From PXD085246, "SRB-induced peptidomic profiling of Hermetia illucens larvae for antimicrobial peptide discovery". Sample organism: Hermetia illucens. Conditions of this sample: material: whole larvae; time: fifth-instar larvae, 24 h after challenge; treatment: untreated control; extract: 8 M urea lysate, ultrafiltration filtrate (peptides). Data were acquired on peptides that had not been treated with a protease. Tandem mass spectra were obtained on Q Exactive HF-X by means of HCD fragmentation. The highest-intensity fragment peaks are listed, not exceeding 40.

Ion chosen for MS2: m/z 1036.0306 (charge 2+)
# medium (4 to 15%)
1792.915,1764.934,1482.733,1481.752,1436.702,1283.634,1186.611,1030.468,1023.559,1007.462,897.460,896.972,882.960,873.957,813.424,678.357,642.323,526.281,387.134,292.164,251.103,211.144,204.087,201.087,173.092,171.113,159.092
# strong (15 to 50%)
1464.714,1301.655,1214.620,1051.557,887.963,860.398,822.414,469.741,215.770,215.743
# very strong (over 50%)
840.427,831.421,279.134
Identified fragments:
279.134: y2 +PY
678.357: b6
469.741: b8^2 +YP
1051.557: b9 +I
526.281: b9^2
1214.620: b10 +Y
1301.655: b11 +S
1464.714: b12 +Y
840.427: b14^2 +KS
1792.915: b15 +I
896.972: b15^2
1283.634: b11-H2O
642.323: b11-H2O^2
831.421: b14-H2O^2
887.963: b15-H2O^2
1023.559: a9
1764.934: a15
173.092: internal TA
211.144: internal PI
251.103: internal SY
292.164: internal YK
Matches:
1) RVYTASYPIYSYKSIPY (confidence 99%)
Chemical formula: C100H143N21O27
Mass error: +0.2 ppm
Bond coverage: 8 of 16
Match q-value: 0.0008
Species: Hermetia illucens
Measured neutral mass: 2070.047 Da